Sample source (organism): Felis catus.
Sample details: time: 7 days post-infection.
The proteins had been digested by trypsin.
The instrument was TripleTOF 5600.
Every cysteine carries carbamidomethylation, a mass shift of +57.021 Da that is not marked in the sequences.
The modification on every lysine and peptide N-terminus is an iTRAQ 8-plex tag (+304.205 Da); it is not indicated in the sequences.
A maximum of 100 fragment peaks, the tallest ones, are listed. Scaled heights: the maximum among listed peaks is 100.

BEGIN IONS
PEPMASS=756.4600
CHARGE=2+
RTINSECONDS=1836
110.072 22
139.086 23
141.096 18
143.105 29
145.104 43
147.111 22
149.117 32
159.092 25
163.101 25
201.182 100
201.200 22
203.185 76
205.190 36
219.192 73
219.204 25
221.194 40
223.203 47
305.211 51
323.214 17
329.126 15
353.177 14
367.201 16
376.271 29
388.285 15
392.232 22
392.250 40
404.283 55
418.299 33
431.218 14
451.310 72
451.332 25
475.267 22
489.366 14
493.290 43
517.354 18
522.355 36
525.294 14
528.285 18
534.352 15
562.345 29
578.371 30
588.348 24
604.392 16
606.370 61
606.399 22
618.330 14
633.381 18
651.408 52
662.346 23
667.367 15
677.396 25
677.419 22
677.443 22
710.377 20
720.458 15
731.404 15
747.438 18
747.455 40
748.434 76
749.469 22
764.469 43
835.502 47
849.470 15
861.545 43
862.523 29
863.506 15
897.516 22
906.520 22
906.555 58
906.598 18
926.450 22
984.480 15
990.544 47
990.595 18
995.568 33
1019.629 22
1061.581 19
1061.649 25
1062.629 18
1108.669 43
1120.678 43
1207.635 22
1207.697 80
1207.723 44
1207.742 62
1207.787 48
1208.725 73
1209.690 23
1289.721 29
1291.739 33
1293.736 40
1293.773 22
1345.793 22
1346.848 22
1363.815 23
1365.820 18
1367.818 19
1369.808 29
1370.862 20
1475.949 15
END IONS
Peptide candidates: {"STIAALEAK": "99%"}
Mods: only the fixed ones
Chemical formula: C53[13C]14H118N16[15N]2O20
Mass error: -8.3 ppm
Matched intensity: 22%
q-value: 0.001
Source protein: Myosin heavy chain 11 (MYH11, A0ABI7XLU1)
Location: 1821-1829
Taxon: Felis catus
Observed mass: 1510.905 Da
Order not fixed by the main ion series: none
Fragment ions: 451.31 = y1; 522.36 = y2; 651.41 = y3; 764.47 = y4; 906.56 = y6; 1019.63 = y7; 1120.68 = y8; 392.25 = b1; 493.29 = b2; 606.37 = b3; 677.42 = b4; 861.55 = b6; 990.60 = b7; 633.38 = y3-H2O; 578.37 = a3; 747.46 = precursor-H2O^2+; 305.21 = intact tag